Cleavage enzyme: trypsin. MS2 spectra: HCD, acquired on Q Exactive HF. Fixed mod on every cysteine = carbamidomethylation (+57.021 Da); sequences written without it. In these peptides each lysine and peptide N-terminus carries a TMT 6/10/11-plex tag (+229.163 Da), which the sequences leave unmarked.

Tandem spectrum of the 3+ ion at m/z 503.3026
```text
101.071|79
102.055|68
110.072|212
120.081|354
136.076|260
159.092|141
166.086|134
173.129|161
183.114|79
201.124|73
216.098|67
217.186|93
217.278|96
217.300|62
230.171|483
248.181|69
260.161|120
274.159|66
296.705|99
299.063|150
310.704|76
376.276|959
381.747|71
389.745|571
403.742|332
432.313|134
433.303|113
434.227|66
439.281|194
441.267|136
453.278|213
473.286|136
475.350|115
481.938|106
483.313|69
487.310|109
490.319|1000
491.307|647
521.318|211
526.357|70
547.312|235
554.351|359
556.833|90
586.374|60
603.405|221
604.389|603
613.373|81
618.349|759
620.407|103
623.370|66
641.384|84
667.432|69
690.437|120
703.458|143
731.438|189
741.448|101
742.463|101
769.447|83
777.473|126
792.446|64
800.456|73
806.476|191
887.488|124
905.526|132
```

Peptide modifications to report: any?
Yes. Modification list: oxidation on M1.

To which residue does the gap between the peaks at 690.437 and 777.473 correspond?
Taking the difference yields 87.036, in agreement with serine (S), residue mass 87.032.

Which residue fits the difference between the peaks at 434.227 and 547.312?
Delta = 113.085; match: leucine or isoleucine (L/I) (residue mass 113.084).

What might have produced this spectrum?
M[Oxidation]GLALSSLNK (confident)

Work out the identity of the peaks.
[(230.171, "cleaved tag"), (376.276, "y1"), (434.227, "b2"), (483.313, "b3-CH4SO"), (490.319, "y2"), (547.312, "b3"), (554.351, "b4-CH4SO"), (586.374, "y3-NH3"), (603.405, "y3"), (618.349, "b4"), (667.432, "b5-CH4SO"), (690.437, "y4"), (731.438, "b5"), (777.473, "y5"), (800.456, "b6-H2O"), (887.488, "b7-H2O")]

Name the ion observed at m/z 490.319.
m/z 490.319 corresponds to y2, i.e. the last 2 residues (NK), charge 1+.

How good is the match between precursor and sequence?
The theoretical m/z is 503.3021, which gives an error of +0.9 ppm.

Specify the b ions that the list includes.
b2, b3, b4 and b5.

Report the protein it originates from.
Small glutamine-rich tetratricopeptide repeat-containing protein alpha (Sgta, O70593), residues 165 to 174.